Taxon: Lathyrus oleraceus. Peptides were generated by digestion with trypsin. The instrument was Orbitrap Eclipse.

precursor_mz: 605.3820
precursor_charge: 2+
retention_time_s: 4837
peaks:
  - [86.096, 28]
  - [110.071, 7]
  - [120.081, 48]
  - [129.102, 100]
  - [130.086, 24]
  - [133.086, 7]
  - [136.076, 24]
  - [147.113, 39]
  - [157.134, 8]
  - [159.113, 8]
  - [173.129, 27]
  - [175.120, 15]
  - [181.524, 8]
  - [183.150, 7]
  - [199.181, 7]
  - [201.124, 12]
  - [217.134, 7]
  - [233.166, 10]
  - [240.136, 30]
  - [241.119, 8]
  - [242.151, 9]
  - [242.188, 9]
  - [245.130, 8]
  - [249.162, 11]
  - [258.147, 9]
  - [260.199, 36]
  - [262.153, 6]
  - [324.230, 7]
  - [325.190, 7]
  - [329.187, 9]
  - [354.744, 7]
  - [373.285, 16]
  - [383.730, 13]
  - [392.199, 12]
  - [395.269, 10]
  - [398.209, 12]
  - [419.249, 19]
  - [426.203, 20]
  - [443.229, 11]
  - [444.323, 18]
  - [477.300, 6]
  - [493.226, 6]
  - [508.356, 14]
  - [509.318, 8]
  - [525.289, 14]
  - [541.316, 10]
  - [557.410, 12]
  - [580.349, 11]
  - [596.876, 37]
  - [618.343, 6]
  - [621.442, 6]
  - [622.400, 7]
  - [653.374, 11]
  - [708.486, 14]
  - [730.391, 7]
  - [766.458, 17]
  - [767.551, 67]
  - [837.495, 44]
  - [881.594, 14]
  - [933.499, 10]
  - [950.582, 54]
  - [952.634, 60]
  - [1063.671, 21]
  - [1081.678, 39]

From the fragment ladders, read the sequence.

The neutral mass of the precursor (m/z 605.3820, 2+) is 1208.749 Da.

With water plus a proton (19.018) as the starting point, the y ladder from the C-terminus reads:
y1 147.113: +128.095 = K
y2 260.199: +113.086 = L/I
y3 373.285: +113.086 = L/I
y4 444.323: +71.038 = A
y5 557.410: +113.087 = L/I
y7 767.551: +210.141 = a gap that may be L/I + P (this step gives no order)
y8 881.594: +114.043 = N
y9 952.634: +71.040 = A
y10 1081.678: +129.044 = E
Step from the final y ion to the whole peptide (MH+): 128.08 = K

b-ion series, N-terminus onward, starting at 1.007 (a proton):
b2 258.147: +257.140 = a gap that may be E + K, or R + T (this step gives no order)
b3 329.187: +71.040 = A
b4 443.229: +114.042 = N
b6 653.374: +210.145 = a gap that may be L/I + P (this step gives no order)
b7 766.458: +113.084 = L/I
b8 837.495: +71.037 = A
b9 950.582: +113.087 = L/I
b10 1063.671: +113.089 = L/I
What remains between the final b ion and the whole peptide (MH+, less water)? 128.08 = K

These singly charged ions give only part of the sequence: KEAN<gap 210.145>LALLK. Each L may be isoleucine.

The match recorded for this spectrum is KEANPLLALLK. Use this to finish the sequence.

PL weighs 210.137, for the gap of 210.145.
Calculated mass 1208.749 Da; observed 1208.749 Da.

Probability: 0.99
Annotation: {"y1": 147.113, "y2": 260.199, "y3": 373.285, "y4": 444.323, "y5": 557.410, "y7": 767.551, "y8": 881.594, "y9": 952.634, "y10": 1081.678, "b2": 258.147, "b3": 329.187, "b4": 443.229, "b6": 653.374, "b7": 766.458, "b7^2": 383.730, "b8": 837.495, "b8^2": 419.249, "b9": 950.582, "b10": 1063.671, "y1-NH3": 130.086, "y2-H2O": 242.188, "b2-H2O": 240.136, "b2-NH3": 241.119, "b4-NH3": 426.203, "p-NH3^2": 596.876, "internal-NPL": 325.190, "internal-PLLA": 395.269, "internal-PLLAL": 508.356, "internal-PLLALL": 621.442, "immonium L/I": 86.096}